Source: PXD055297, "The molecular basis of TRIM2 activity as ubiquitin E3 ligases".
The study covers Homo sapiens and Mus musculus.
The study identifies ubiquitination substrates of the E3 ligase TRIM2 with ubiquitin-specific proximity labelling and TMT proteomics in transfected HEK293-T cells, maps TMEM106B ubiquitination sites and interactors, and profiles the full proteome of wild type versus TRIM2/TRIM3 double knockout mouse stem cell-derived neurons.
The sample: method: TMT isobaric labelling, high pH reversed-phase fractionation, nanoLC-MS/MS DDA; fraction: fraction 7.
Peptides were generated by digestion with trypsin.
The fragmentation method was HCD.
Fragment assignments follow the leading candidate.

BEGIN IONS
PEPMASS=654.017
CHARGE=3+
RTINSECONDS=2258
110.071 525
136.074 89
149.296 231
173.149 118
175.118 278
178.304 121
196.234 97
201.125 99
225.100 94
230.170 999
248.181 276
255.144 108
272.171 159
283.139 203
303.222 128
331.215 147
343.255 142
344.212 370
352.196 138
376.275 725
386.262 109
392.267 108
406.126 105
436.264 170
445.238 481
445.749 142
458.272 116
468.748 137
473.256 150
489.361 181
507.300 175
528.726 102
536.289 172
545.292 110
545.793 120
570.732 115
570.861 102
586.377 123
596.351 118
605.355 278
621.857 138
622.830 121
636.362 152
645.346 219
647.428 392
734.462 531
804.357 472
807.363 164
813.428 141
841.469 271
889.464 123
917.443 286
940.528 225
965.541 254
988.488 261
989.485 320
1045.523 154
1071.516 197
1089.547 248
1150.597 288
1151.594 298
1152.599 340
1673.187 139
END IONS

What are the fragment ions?
y1+ +K[TMT6plex] 376.275
y2+ +L 489.361
y4+ +SA 647.428
y5+ +S 734.462
y6++ +H 436.264
y10++ 636.362
b2+ +[TMT6plex]-QD 473.256
b5+ +SED 804.357
b6+ +L 917.443
b7+ +A 988.488
b8-H2O+ 1071.516
H immonium 110.071
whole tag 230.170
b7+ isotope 989.485

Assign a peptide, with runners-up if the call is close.
[TMT6plex]-QDSEDLATHSSALK[TMT6plex]
Estimated confidence: 99%

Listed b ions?
b2, b5, b6 and b7.